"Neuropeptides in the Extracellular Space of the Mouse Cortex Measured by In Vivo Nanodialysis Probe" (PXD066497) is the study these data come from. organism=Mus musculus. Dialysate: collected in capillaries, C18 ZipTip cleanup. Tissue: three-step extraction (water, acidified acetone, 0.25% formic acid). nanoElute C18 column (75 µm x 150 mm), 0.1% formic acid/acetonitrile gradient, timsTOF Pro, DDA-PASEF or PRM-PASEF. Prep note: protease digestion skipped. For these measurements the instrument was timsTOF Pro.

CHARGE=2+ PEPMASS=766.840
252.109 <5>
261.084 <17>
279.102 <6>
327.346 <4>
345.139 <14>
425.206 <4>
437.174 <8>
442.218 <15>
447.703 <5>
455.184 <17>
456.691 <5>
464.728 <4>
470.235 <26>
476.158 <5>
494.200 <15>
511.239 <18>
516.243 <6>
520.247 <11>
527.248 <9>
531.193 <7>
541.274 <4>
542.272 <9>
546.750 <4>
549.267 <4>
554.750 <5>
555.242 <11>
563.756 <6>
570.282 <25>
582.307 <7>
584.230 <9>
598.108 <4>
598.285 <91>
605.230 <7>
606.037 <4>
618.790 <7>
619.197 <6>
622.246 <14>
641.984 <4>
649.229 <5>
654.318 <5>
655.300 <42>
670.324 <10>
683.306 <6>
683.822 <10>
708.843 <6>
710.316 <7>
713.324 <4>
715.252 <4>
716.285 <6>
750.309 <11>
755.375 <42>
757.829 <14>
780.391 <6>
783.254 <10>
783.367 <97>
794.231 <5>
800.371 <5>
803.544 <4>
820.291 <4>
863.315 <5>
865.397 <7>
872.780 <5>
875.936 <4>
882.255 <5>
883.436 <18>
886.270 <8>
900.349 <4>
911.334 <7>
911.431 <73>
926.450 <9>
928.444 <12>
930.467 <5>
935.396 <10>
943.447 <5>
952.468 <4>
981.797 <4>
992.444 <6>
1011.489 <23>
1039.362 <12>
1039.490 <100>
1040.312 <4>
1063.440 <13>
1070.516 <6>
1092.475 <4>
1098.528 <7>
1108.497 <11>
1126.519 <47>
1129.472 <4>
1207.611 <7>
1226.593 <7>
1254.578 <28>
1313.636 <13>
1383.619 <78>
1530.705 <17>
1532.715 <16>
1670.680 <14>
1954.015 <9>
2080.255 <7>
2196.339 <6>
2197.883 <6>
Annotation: 279.102 is y2 +EM; 494.200 is y4 +SQ; 622.246 is y5 +Q; 750.309 is y6 +Q; 935.396 is y8 +GQ; 1063.440 is y10 +GA; 710.316 is y13^2+ +AER; 470.235 is b4; 527.248 is b5 +G; 598.285 is b6 +A; 783.367 is b8 +GQ; 911.431 is b9 +Q; 1039.490 is b10 +Q; 520.247 is b10^2+; 1126.519 is b11 +S; 563.756 is b11^2+; 1254.578 is b12 +Q; 1383.619 is b13 +E; 605.230 is y5-NH3; 447.703 is b9-NH3^2+; 511.239 is b10-H2O^2+; 1108.497 is b11-H2O; 554.750 is b11-H2O^2+; 555.242 is b11-NH3^2+; 618.790 is b12-H2O^2+; 683.306 is b13-H2O^2+; 755.375 is a8; 883.436 is a9; 1011.489 is a10; 1098.528 is a11; 757.829 is p-H2O^2+; 345.139 is int SQE
Best match: (ac)-AAERGAGQQQSQEM
Est. probability: 0.99
Alternatives: none found
Calculated mass: 1531.6685 Da | Cleavages seen: 10 of 13 | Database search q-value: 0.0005 | Protein match: Protein phosphatase 1 regulatory subunit 7 (Ppp1r7, Q3UM45) | Protein positions: 2-15 | Taxon: Mus musculus